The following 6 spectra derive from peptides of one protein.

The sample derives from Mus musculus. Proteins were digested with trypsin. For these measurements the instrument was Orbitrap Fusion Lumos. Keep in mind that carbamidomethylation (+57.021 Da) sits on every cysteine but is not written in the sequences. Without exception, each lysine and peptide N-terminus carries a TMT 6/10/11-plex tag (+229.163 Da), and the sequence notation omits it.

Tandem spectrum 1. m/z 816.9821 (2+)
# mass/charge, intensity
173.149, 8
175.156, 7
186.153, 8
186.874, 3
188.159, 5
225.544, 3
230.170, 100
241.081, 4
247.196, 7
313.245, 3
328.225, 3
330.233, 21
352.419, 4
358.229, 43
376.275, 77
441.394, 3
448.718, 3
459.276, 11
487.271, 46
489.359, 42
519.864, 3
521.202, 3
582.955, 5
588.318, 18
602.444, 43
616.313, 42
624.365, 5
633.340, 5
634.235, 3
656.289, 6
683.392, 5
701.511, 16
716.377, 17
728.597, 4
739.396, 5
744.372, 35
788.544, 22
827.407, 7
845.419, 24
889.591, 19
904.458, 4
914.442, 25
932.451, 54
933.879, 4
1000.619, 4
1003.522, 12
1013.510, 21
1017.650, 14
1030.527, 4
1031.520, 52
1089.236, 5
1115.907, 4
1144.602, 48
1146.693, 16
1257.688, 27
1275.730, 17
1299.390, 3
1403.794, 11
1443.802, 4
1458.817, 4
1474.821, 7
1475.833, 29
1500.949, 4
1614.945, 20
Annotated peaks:
y1 376.275
y2 489.359
y3 602.444
y4 701.511
y5 788.544
y6 889.591
y7 1017.650
y8 1146.693
y9 1275.730
b1 358.229
b2 487.271
b3 616.313
b4 744.372
b5 845.419
b6 932.451
b7 1031.520
b8 1144.602
b9 1257.688
y7-NH3 1000.619
b5-H2O 827.407
b6-H2O 914.442
b7-H2O 1013.510
a1 330.233
a2 459.276
a3 588.318
a4 716.377
a6 904.458
a7 1003.522
whole tag 230.170
Putative peptide: QEEQTSVLLK (prob. 99%)

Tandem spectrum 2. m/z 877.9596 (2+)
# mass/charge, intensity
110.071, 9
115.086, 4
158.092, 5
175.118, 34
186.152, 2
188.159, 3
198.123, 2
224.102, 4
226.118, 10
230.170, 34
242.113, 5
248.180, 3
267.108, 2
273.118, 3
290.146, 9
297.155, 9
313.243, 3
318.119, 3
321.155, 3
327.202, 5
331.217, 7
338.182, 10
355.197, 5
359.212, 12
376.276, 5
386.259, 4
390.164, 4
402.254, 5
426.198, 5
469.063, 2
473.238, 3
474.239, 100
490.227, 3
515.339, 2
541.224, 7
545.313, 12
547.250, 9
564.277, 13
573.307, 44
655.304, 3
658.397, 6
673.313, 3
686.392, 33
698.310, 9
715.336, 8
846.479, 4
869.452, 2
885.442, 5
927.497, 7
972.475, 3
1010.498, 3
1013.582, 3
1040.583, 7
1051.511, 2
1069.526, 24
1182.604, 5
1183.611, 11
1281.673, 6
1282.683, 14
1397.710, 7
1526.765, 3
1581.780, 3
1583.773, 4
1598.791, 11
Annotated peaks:
y1 175.118
y2 290.146
y4 490.227
y6 715.336
y8 885.442
y9 972.475
y10 1069.526
y11 1182.604
y12 1281.673
b1 359.212
b2 474.239
b3 573.307
b4 686.392
b7 927.497
b8 1040.583
y1-NH3 158.092
y2-NH3 273.118
y6-NH3 698.310
y10-H2O 1051.511
a1 331.217
a3 545.313
a4 658.397
precursor-NH3^2 869.452
int PQ-CO 198.123
int PSG-H2O 224.102
int PQ 226.118
int PSG 242.113
int PQA 297.155
int IPSG 355.197
int PQAE 426.198
int PQAED 541.224
whole tag 230.170
Putative peptide: EDVIPSGLPQAEDR (prob. 99%)

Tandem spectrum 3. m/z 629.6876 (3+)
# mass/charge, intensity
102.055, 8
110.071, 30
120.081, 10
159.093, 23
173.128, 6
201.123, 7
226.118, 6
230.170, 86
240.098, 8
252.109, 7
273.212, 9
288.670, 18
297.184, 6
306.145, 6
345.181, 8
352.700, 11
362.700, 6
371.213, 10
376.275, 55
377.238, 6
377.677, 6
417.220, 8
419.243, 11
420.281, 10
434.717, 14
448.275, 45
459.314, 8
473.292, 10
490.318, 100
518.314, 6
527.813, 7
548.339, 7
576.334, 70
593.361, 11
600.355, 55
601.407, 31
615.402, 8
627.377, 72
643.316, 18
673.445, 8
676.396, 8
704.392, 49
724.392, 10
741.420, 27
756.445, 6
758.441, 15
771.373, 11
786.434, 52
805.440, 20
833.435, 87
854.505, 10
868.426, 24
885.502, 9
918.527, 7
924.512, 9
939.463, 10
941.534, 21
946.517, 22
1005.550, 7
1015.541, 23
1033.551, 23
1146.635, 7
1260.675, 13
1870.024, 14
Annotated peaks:
y1 376.275
y2 490.318
y3 627.377
y4 741.420
y4^2 371.213
y5 854.505
y6 941.534
y7^2 527.813
b2 448.275
b3 576.334
b4 704.392
b5 833.435
b6 946.517
b7 1033.551
b8 1146.635
b9 1260.675
y2-NH3 473.292
y4-NH3 724.392
y4-NH3^2 362.700
y5-NH3^2 419.243
y6-NH3 924.512
b7-H2O 1015.541
a1 273.212
a2 420.281
a3 548.339
a4 676.396
a5 805.440
a6 918.527
a7 1005.550
int IS-CO 173.128
int IS 201.123
int NH 252.109
immonium E 102.055
immonium H 110.071
immonium F 120.081
whole tag 230.170
Putative peptide: AFQQEISLNHNK (prob. 99%)

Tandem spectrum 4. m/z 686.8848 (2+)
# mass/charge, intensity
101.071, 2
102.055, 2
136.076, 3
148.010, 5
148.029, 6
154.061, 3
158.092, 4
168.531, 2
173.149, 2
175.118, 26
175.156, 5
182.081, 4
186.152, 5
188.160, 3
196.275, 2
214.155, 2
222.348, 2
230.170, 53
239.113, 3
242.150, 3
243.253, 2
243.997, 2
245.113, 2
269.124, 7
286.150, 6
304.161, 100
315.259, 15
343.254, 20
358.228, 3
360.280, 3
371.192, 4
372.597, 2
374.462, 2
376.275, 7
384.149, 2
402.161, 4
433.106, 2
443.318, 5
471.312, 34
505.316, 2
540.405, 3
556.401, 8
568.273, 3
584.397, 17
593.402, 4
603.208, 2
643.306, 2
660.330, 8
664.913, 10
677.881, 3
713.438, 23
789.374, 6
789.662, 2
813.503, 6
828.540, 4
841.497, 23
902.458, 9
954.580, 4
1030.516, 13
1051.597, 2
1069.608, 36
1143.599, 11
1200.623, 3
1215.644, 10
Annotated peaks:
y1 175.118
y2 304.161
y5 660.330
y6 789.374
y7 902.458
y8 1030.516
b1 343.254
b2 471.312
b3 584.397
b4 713.438
b5 841.497
b6 954.580
b7 1069.608
y1-NH3 158.092
y2-H2O 286.150
y3-NH3 402.161
y5-NH3 643.306
b7-H2O 1051.597
a1 315.259
a2 443.318
a3 556.401
a5 813.503
precursor-H2O^2 677.881
int QL-CO 214.155
int QL 242.150
int QLE 371.192
immonium Q 101.071
immonium E 102.055
whole tag 230.170
Putative peptide: LQLEQLDER (prob. 99%)

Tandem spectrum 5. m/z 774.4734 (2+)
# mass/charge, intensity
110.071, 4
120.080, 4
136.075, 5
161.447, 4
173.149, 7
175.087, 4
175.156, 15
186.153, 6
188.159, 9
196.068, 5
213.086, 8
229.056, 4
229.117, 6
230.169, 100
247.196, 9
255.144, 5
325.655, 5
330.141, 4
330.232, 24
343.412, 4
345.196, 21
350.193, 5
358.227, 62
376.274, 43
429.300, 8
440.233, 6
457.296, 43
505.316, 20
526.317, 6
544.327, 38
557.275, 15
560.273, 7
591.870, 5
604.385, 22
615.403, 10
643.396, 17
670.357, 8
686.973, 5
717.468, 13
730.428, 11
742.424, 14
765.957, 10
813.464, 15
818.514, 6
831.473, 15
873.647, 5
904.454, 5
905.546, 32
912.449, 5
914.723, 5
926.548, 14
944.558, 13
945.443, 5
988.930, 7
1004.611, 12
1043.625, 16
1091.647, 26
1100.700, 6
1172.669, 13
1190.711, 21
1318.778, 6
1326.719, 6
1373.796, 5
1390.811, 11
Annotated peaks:
y1 376.274
y2 505.316
y3 604.385
y4 717.468
y5 818.514
y6 905.546
y7 1004.611
y8 1091.647
y9 1190.711
b1 358.227
b2 457.296
b3 544.327
b4 643.396
b5 730.428
b6 831.473
b7 944.558
b8 1043.625
b9 1172.669
b3-H2O 526.317
b6-H2O 813.464
b7-H2O 926.548
a1 330.232
a2 429.300
a4 615.403
precursor-NH3^2 765.957
int VE 229.117
whole tag 230.169
Putative peptide: QVSVSTIVEK (prob. 99%)

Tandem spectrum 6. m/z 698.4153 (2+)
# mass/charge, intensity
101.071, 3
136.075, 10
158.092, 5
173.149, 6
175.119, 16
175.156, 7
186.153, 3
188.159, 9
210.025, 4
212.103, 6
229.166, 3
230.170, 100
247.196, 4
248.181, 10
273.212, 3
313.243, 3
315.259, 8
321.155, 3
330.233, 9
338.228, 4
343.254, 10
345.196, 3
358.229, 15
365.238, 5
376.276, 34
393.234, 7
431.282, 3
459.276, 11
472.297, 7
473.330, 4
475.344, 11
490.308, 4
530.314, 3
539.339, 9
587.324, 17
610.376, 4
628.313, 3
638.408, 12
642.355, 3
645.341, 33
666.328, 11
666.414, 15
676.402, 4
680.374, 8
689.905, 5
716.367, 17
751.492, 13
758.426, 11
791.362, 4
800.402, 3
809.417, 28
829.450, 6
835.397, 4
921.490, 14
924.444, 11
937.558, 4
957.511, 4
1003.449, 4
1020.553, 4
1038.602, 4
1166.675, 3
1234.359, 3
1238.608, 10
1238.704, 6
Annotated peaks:
y1 376.276
y2 475.344
y3 638.408
y4 751.492
y6 937.558
y7 1038.602
b1 358.229
b2 459.276
b3 530.314
b4 645.341
b5 758.426
b6 921.490
b7 1020.553
b4-NH3 628.313
a1 330.233
a2 431.282
precursor-NH3^2 689.905
immonium Q 101.071
immonium Y 136.075
whole tag 230.170
Putative peptide: QTADIYVK (prob. 99%)

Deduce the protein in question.
Nesprin-1 (Syne1, Q6ZWR6).